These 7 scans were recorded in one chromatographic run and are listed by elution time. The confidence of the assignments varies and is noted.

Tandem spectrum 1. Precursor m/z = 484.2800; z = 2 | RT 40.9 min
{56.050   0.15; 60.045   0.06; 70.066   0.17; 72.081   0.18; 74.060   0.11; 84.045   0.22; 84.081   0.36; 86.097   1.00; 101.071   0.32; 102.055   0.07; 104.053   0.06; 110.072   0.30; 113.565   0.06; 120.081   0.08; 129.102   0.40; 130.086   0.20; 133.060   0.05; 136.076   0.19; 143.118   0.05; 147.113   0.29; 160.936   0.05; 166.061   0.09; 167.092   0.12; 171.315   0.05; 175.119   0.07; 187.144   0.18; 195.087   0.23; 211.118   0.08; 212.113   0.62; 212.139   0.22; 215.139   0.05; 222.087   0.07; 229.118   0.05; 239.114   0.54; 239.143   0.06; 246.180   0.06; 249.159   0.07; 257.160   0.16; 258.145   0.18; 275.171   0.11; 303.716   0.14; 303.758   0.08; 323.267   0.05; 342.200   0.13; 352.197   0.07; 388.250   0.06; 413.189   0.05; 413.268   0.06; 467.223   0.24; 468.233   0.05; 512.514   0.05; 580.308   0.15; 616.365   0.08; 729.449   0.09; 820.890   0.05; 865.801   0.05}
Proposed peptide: THLDIIQK - confident
Protein's organism: Fructobacillus tropaeoli; Neutral mass: 966.545 Da; Residues the ladder does not order: T1-H2
Interpreted peaks: 74.060 a1, 84.045 Q-NH3 immonium, 84.081 K-NH3 immonium, 86.097 L/I immonium, 101.071 Q immonium, 110.072 H immonium, 129.102 y1-H2O, 130.086 y1-NH3, 147.113 y1, 211.118 a2, 239.114 b2, 257.160 y2-H2O, 258.145 y2-NH3, 275.171 y2, 342.200 internal LDI, 352.197 b3, 388.250 y3, 467.223 b4, 580.308 b5, 616.365 y5, 729.449 y6

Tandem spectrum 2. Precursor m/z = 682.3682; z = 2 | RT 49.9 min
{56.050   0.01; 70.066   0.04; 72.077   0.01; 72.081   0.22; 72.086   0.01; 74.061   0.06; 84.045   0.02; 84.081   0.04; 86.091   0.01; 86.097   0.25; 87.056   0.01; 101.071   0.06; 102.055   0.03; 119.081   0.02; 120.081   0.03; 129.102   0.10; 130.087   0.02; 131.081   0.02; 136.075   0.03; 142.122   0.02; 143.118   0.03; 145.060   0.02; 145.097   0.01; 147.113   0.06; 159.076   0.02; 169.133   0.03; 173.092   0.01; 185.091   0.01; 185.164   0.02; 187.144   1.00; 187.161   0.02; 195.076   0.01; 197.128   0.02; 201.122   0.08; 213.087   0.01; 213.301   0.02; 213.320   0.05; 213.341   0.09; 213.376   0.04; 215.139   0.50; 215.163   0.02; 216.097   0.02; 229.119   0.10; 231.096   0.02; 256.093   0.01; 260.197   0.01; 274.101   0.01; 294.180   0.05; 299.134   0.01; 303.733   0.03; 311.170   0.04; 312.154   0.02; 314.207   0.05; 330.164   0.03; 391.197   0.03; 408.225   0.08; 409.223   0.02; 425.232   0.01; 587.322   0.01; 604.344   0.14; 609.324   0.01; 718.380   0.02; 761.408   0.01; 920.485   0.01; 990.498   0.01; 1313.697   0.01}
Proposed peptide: TIVETTNPVNFK via the M+1 peak - confident
Neutral mass: 1362.722 Da (M+1 peak); Residues the ladder does not order: T1-I2, P8-V9
Interpreted peaks: 70.066 P immonium, 72.081 V immonium, 74.061 a1, 84.045 E-H2O immonium, 84.081 K-NH3 immonium, 86.097 L/I immonium, 87.056 N immonium, 102.055 E immonium, 120.081 F immonium, 129.102 y1-H2O, 130.087 y1-NH3, 147.113 y1, 187.144 a2, 197.128 b2-H2O, 201.122 internal VE-CO, 213.087 internal ET-H2O, 215.139 b2, 216.097 internal TN, 229.119 internal VE, 231.096 internal ET, 294.180 y2, 311.170 internal NPV, 312.154 internal VET-H2O, 314.207 b3, 330.164 internal VET, 391.197 y3-NH3, 408.225 y3, 587.322 y5-NH3, 604.344 y5, 718.380 y6, 920.485 y8

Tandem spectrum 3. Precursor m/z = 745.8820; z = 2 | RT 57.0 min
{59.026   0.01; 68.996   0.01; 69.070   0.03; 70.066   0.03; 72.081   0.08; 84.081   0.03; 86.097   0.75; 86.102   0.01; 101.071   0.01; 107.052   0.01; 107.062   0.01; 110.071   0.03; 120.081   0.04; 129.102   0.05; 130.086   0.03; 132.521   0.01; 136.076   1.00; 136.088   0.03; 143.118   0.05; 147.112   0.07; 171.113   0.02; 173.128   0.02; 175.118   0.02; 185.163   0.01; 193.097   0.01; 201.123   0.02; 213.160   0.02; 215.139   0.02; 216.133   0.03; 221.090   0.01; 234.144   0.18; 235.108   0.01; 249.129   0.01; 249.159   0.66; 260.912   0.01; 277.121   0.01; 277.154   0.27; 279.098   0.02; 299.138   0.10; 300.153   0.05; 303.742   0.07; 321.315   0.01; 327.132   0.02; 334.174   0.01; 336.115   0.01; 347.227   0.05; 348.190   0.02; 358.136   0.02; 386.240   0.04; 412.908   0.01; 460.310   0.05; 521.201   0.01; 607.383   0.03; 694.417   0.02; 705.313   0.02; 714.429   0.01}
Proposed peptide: IYYN(deam)GGQSFLISK - fairly confident; alternatively IYYNGGQ(deam)SFLISK - doubtful
Protein's organism: Fructobacillus tropaeoli; Neutral mass: 1489.749 Da; Residues the ladder does not order: I1-Y2, Y3-Q7
Interpreted peaks for the leading candidate: 84.081 K-NH3 immonium, 86.097 L/I immonium, 101.071 Q immonium, 120.081 F immonium, 129.102 y1-H2O, 130.086 y1-NH3, 136.076 Y immonium, 147.112 y1, 173.128 internal IS-CO, 201.123 internal IS, 216.133 y2-H2O, 234.144 y2, 235.108 internal SF, 249.159 a2, 277.154 b2, 279.098 internal YN(deam), 299.138 internal YY-CO, 327.132 internal YY, 347.227 y3, 348.190 internal SFL, 358.136 internal N(deam)GGQ, 460.310 y4, 607.383 y5, 694.417 y6

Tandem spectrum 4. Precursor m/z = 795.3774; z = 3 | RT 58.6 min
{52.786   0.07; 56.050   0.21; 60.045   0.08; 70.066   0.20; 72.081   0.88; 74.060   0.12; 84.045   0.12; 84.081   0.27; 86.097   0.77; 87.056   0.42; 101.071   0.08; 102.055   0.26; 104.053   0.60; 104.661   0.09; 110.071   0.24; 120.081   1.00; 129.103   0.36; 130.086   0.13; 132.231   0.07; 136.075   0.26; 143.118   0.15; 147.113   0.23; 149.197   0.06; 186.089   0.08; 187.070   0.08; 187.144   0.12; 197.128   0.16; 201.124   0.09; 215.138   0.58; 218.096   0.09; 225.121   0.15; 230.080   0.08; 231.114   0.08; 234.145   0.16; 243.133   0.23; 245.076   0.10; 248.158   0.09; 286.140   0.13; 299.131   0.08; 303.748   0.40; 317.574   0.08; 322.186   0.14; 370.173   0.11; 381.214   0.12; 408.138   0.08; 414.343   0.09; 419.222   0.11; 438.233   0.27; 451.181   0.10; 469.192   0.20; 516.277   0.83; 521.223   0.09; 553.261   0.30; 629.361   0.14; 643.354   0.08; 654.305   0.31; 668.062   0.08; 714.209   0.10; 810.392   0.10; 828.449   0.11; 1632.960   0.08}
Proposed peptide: ALHGTTTANFSNMVEGVTN(deam)GFSK - fairly confident
Protein's organism: Fructobacillus tropaeoli; Neutral mass: 2383.110 Da; Residues the ladder does not order: A1-H3, G4-E15, G16-V17
Interpreted peaks: 60.045 S immonium, 72.081 V immonium, 74.060 y1^2, 84.045 E-H2O immonium, 84.081 K-NH3 immonium, 86.097 L/I immonium, 87.056 N immonium, 102.055 E immonium, 104.053 M immonium, 110.071 H immonium, 120.081 F immonium, 129.103 y1-H2O, 130.086 y1-NH3, 147.113 y1, 186.089 internal AN, 187.070 internal EG, 201.124 internal VT, 231.114 internal MV, 234.145 y2, 286.140 internal VEG, 322.186 b3, 381.214 y3, 438.233 y4, 553.261 y5, 654.305 y6, 810.392 y8

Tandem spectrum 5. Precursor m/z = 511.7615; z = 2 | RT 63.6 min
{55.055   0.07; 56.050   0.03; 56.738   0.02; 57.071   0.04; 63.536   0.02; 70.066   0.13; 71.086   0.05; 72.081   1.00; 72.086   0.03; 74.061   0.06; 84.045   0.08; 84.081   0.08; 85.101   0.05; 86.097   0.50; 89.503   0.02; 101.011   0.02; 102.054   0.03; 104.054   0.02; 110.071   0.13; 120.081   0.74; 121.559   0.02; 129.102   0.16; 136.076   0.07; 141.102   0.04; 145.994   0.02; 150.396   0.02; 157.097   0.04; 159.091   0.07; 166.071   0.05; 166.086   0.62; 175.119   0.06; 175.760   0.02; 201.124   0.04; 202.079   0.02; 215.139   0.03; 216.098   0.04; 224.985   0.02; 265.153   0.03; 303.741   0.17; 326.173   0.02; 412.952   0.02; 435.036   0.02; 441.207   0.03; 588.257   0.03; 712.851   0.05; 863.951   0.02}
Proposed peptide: TNSGVEIGVF - tentative
Neutral mass: 1021.508 Da
Interpreted peaks: 72.081 V immonium, 74.061 a1, 84.045 E-H2O immonium, 86.097 L/I immonium, 102.054 E immonium, 120.081 F immonium, 129.102 internal GV-CO, 157.097 internal GV, 166.086 y1, 216.098 b2, 265.153 y2, 441.207 b5-H2O, 588.257 b6

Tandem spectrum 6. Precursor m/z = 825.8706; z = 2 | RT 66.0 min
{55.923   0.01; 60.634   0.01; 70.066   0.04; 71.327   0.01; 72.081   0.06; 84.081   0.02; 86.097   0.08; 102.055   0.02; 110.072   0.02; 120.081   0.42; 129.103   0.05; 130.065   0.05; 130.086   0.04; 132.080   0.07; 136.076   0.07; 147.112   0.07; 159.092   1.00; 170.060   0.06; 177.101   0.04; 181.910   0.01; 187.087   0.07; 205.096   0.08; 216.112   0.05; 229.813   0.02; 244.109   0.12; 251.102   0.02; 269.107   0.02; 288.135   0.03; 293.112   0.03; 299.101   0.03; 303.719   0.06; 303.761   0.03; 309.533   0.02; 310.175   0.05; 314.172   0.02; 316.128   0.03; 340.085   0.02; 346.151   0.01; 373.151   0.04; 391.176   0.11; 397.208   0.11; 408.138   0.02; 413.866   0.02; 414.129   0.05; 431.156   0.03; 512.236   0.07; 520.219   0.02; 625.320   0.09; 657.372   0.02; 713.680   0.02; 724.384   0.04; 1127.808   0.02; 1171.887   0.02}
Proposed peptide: FGWEN(deam)YEVLDSYK - fairly confident
Protein's organism: Fructobacillus tropaeoli; Neutral mass: 1649.727 Da; Residues the ladder does not order: F1-G2, N5-E7
Interpreted peaks: 72.081 V immonium, 84.081 K-NH3 immonium, 86.097 L/I immonium, 102.055 E immonium, 120.081 F immonium, 129.103 y1-H2O, 130.086 y1-NH3, 136.076 Y immonium, 147.112 y1, 159.092 W immonium, 177.101 a2, 187.087 b2-H2O, 205.096 b2, 216.112 internal GW-CO, 244.109 internal GW, 251.102 internal SY, 288.135 internal WE-CO, 293.112 internal YE, 310.175 y2, 316.128 internal WE, 373.151 internal GWE, 391.176 b3, 397.208 y3, 408.138 internal EN(deam)Y, 431.156 internal WEN(deam), 512.236 y4, 520.219 b4, 625.320 y5, 724.384 y6

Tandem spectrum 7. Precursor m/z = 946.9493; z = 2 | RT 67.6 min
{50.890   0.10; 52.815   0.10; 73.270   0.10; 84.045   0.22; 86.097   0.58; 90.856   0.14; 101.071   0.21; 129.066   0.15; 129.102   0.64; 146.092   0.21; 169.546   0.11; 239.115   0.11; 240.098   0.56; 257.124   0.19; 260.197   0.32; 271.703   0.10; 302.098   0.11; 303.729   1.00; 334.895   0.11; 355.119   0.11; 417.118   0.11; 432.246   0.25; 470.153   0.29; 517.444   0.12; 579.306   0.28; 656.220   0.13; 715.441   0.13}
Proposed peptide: QQDDEGAATLGDIFGDKL - tentative
Neutral mass: 1891.884 Da
Interpreted peaks: 84.045 E-H2O immonium, 86.097 L/I immonium, 101.071 a1, 129.066 internal GA, 239.115 b2-H2O, 240.098 b2-NH3, 257.124 b2, 260.197 y2, 302.098 internal DEG, 355.119 b3-NH3, 432.246 y4, 470.153 b4-NH3, 579.306 y5, 656.220 b6-NH3

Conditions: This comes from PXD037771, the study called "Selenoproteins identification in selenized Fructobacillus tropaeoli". Material from Fructobacillus tropaeoli was analysed. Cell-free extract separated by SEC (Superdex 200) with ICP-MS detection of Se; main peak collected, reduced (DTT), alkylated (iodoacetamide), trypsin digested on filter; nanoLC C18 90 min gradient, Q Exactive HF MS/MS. Conditions of this sample: strain: CRL 2034; material: cell-free extract; medium: MRSf; time: 24 h growth; extract: size-exclusion chromatography selenium peak fraction, trypsin digest. Proteolysis was carried out with trypsin. Instrument = Q Exactive HF; fragmentation = HCD.